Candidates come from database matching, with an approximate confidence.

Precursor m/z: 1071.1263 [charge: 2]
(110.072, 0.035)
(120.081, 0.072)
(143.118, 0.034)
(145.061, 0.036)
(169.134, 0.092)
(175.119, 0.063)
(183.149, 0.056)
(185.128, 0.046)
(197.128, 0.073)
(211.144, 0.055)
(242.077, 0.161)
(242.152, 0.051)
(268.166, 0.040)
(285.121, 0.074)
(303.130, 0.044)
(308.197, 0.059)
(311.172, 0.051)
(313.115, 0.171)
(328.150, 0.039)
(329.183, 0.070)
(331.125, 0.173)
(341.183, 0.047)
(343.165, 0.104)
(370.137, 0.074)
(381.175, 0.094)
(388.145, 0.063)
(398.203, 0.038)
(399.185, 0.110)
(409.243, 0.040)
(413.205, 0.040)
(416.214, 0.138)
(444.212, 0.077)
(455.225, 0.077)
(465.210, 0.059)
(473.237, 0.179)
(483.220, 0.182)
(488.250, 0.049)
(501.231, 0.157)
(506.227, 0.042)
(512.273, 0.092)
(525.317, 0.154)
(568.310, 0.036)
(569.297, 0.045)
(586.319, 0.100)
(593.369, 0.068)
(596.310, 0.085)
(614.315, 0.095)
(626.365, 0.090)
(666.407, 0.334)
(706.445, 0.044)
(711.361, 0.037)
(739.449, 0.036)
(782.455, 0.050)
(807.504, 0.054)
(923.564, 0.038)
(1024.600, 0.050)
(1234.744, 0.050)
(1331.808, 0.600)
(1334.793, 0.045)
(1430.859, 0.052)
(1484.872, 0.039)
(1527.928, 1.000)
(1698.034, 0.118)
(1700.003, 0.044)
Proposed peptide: N[Deamidated]GSAIGLPVPPITALITPGPVR
Probability correct: 99%
PTMs: deamidation on N1; Calculated monoisotopic mass: 2140.2256 Da; Error: +5.8 ppm; Matched intensity: 76%; Cleavages seen: 13 of 21; Protein match: Transmembrane protein 39A (TMEM39A, Q9NV64); Taxon: Homo sapiens; Measured neutral mass: 2140.238 Da; Residues whose order the peaks leave open: N1-A4, P11-I12, A14-L15, P18-V21
Fragment annotation: 1527.928 y15; 1331.808 y13; 666.407 y13(2+); 483.220 b6-H2O; 473.237 a6; 331.125 b4; 313.115 b4-H2O; 242.077 b3-H2O; 501.231 b6; 525.317 y5; 416.214 a5; 1698.034 y17; 586.319 a7; 614.315 b7; 169.134 int(PV-CO); 626.365 y6; 596.310 b7-H2O; 444.212 b5; 197.128 int(PV); 329.183 int(GSAI); 593.369 int(PPITAL); 175.119 y1; 308.197 int(PPI); 183.149 int(LP-CO); 211.144 int(LP); 1430.859 y14; 242.152 int(AIG); 1234.744 y12; 1024.600 y10; 185.128 int(AI); 303.130 a4; 268.166 int(GLP); 409.243 int(PPIT); 923.564 y9; 711.361 b8; 739.449 y7; 145.061 a2

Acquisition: Derived from Homo sapiens. Sample conditions: material: breast tumour tissue (FFPE) spiked with super-SILAC mix. Cleavage enzyme: trypsin. Ions fragmented via HCD.